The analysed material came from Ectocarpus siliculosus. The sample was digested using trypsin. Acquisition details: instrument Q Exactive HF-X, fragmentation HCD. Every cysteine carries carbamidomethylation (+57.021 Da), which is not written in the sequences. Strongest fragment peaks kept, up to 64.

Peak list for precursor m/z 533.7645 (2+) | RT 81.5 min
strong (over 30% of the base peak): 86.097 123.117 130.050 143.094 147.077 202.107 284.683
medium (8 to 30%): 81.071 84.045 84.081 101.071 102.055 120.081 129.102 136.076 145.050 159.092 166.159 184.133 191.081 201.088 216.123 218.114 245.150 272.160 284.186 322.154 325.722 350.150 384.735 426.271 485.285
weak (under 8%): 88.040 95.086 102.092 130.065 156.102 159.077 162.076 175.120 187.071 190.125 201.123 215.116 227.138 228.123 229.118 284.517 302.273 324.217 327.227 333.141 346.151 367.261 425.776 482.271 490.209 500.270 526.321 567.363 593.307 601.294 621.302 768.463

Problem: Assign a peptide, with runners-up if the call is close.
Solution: YWTGLLDAQ
ID confidence: highly likely

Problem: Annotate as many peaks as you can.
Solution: 84.05 is Imm-Q-17; 86.10 is Imm-L/I; 88.04 is Imm-D; 101.07 is Imm-Q; 130.05 is y_1-17; 136.08 is Imm-Y; 147.08 is y_1; 159.09 is Imm-W; 201.09 is y_2-17; 218.11 is y_2; 272.16 is TGL internal; 322.15 is a_2; 333.14 is y_3; 350.15 is b_2; 490.21 is b_4-18; 593.31 is a_5; 621.30 is b_5

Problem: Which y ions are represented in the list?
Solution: y1, y2 and y3.

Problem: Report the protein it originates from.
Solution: Ferredoxin component (Esi_0059_0038, D8LQ48), residues 178 to 186 (shared; other genes: 1).

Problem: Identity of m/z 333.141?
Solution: Ion: y_3. m/z: 333.141. Corresponds to the last 3 residues (DAQ), charge 1+.

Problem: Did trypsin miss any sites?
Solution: Zero.